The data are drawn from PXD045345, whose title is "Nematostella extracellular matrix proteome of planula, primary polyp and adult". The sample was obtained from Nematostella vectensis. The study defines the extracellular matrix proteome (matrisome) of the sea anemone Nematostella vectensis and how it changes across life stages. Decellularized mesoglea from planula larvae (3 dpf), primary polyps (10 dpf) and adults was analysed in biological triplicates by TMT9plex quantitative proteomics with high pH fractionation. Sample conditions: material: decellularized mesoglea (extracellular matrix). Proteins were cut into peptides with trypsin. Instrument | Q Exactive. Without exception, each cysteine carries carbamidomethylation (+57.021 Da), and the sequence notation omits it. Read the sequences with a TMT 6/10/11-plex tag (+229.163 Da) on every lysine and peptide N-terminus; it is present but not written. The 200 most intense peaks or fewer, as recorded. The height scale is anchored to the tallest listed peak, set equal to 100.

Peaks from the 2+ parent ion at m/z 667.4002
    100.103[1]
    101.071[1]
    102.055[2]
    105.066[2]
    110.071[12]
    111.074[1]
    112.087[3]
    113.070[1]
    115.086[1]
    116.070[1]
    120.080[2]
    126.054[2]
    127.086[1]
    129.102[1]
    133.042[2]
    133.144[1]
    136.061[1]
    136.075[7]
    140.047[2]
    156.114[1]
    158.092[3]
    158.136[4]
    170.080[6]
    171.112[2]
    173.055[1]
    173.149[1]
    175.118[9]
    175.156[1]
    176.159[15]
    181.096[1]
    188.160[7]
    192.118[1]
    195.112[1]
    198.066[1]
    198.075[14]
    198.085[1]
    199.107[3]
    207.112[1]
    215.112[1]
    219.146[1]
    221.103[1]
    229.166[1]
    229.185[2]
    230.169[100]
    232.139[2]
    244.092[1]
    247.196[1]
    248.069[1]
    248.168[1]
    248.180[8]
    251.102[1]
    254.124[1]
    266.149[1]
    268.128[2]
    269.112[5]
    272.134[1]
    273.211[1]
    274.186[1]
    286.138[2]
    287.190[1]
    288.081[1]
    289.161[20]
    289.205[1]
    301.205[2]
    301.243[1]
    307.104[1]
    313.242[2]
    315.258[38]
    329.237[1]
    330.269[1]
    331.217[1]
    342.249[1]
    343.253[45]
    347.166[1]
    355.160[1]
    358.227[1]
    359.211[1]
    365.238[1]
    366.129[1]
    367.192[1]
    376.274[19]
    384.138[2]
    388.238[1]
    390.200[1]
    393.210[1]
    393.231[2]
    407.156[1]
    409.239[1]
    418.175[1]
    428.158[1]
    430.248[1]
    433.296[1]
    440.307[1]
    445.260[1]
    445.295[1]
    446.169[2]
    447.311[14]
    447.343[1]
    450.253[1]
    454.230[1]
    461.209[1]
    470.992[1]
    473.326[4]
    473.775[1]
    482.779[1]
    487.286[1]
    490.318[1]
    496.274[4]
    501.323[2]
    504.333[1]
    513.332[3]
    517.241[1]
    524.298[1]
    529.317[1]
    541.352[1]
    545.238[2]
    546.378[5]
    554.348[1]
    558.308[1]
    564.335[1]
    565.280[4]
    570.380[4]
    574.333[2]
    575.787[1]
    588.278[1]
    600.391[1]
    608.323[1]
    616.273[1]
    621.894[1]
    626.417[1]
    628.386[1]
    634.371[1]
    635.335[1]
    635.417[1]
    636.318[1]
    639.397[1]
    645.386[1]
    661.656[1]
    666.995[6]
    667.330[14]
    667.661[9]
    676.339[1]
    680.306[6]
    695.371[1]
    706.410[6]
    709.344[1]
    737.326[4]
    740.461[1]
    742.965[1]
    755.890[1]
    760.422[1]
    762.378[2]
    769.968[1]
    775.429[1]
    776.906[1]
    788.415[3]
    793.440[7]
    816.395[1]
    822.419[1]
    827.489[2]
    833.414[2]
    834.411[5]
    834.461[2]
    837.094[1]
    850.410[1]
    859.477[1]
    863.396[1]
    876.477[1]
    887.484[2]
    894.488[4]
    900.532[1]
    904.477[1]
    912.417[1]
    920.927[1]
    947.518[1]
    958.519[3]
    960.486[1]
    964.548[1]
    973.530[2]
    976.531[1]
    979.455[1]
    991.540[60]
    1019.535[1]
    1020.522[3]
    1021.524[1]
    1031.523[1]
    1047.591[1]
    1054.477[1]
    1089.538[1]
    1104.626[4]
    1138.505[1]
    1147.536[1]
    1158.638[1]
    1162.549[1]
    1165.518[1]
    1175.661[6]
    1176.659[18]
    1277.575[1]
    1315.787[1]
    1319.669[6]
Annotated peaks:
133.042 Imm-C(cam)
230.169 cleaved tag
268.128 PTS-H2O internal
286.138 PTS internal
315.258 a1
343.253 b1
376.274 y1
418.175 SCVA internal
440.307 b2
446.169 PTSC internal
447.311 y2
496.274 y7++
541.352 b3
545.238 PTSCV internal
546.378 y3
600.391 a4
616.273 PTSCVA internal
628.386 b4
706.410 y4
760.422 a5
775.429 y5-H2O
788.415 b5
793.440 y5
876.477 y6-H2O
887.484 b6
894.488 y6
958.519 b7
973.530 y7-H2O
991.540 y7
Proposed peptide: IPTSCVAK (prob. 99%)
PTMs: only the fixed ones; Calculated mass: 1332.7841 Da; Precursor error: +1.3 ppm; Bond coverage: 7 of 7; Order not shown by the fragments: none